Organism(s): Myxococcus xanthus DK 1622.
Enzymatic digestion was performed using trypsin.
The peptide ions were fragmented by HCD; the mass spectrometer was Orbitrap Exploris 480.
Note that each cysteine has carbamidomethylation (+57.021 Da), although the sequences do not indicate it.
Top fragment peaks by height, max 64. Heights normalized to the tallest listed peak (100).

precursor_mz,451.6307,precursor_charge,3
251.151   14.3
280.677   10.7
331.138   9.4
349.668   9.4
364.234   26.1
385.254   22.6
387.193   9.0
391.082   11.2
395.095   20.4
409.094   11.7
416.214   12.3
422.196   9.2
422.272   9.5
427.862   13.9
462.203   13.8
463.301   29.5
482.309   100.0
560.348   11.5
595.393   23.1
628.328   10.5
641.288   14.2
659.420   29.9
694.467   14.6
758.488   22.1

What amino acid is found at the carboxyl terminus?
Arginine, written R.

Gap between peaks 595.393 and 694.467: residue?
For a gap of 99.074, the match is valine (V), with residue mass 99.068.

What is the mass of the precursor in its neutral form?
1351.870 Da, the result of (m/z minus 1.00728) times 3.

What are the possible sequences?
LHIVPVVLPPLR, 99%

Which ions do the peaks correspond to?
251.151 → b(2)+
280.677 → b(5)++
364.234 → b(3)+
385.254 → y(3)+
463.301 → b(4)+
482.309 → y(4)+
560.348 → b(5)+
595.393 → y(5)+
659.420 → b(6)+
694.467 → y(6)+
758.488 → b(7)+

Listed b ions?
b2, b3, b4, b5, b6 and b7.

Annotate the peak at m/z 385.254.
At m/z 385.254 the ion is y(3)+, which denotes the last 3 residues (PLR), charge 1+.